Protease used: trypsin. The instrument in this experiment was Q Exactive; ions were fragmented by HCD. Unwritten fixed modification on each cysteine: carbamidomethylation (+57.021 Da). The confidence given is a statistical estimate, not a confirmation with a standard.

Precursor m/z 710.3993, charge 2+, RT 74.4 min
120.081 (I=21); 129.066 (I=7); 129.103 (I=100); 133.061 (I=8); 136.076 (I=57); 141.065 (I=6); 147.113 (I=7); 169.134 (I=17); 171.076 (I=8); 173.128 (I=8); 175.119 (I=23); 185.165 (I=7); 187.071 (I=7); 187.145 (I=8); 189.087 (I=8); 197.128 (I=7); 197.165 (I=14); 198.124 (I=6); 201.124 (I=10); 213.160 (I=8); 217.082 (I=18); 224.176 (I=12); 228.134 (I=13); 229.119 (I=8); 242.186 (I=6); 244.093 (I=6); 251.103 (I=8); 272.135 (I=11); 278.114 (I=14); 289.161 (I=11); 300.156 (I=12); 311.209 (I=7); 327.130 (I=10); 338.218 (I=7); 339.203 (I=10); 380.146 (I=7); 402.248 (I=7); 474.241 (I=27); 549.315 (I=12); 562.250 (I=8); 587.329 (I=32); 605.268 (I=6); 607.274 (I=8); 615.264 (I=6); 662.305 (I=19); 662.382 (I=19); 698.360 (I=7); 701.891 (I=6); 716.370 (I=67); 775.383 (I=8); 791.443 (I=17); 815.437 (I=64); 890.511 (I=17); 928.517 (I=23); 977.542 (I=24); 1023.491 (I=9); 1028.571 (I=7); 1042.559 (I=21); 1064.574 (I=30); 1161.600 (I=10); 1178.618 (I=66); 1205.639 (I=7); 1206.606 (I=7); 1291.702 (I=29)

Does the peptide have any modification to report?
No, nothing to report.

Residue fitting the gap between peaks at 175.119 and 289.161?
The gap is 114.042, which matches asparagine (N), residue mass 114.043.

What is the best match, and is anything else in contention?
KLNSSVELFLNR
Assignment confidence: 99%

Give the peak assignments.
y1 175.12, y2 289.16, y3 402.25, y4 549.32, y6 791.44, y7 890.51, y8 977.54, y9 1064.57, y10 1178.62, y11 1291.70, b2 242.19, y2-NH3 272.14, y10-NH3 1161.60, b2-H2O 224.18, b3-H2O 338.22, b3-NH3 339.20, prec-NH3²⁺ 701.89, imm F 120.08
Probably mixed in: TDYNLVELGGANR (2+, m/z 711.35): b2 217.08, b3 380.15, y5 474.24, y6 587.33, b5 607.27, y7 716.37, y8 815.44, y9 928.52, y10 1042.56